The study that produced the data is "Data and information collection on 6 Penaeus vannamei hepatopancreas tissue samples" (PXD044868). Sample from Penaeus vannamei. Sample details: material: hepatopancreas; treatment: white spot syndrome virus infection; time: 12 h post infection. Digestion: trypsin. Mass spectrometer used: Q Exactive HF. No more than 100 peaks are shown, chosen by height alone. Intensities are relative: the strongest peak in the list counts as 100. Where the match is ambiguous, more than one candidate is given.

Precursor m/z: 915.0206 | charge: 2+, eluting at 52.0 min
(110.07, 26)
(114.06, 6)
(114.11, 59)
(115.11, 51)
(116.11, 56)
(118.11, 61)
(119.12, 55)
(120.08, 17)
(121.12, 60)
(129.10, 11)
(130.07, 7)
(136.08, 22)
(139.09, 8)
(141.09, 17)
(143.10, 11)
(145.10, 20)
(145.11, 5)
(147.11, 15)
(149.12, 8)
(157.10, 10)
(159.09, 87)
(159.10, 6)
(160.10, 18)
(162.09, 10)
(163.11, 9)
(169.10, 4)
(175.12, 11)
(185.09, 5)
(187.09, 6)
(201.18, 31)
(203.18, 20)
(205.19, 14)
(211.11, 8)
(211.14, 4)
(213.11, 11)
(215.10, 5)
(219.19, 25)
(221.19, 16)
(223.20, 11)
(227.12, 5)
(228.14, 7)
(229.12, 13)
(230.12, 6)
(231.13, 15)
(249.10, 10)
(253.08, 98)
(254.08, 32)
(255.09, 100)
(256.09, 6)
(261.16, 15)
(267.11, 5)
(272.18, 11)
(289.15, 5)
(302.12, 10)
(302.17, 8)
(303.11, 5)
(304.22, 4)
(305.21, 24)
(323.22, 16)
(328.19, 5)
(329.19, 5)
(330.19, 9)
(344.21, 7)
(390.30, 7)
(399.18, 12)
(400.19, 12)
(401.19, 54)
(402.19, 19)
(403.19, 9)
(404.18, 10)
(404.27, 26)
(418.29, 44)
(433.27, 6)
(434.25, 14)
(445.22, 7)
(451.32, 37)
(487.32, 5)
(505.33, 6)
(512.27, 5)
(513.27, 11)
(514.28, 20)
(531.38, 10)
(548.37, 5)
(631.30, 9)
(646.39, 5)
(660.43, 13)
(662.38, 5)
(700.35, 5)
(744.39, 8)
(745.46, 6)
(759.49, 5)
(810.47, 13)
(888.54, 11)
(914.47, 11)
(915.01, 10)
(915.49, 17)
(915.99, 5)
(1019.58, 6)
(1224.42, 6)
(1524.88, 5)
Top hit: [iTRAQ8plex]-IIEVEMPFDK[iTRAQ8plex] [90%]
PTMs: an iTRAQ 8-plex tag on the N-terminus and an iTRAQ 8-plex tag on K10 | Mass error: +0.0 ppm | Bonds covered: 7 of 9 | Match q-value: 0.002 | From protein: RNA recognition motif (RRM) (C7M84_016437, A0A3R7LX65) | Species: Penaeus vannamei | Precursor neutral mass: 1828.027 Da | Cleavage: one end was not made by the enzyme | Residues whose order the peaks leave open: P7-D9
Labelled peaks: reporter ion (114.11), reporter ion (115.11), reporter ion (116.11), reporter ion (118.11), reporter ion (119.12), reporter ion (121.12), a_1 (390.30), b_1 (418.29), y_1 (451.32), b_2 (531.38), b_3 (660.43), b_4 (759.49), y_4 (810.47), b_5 (888.54), b_6 (1019.58)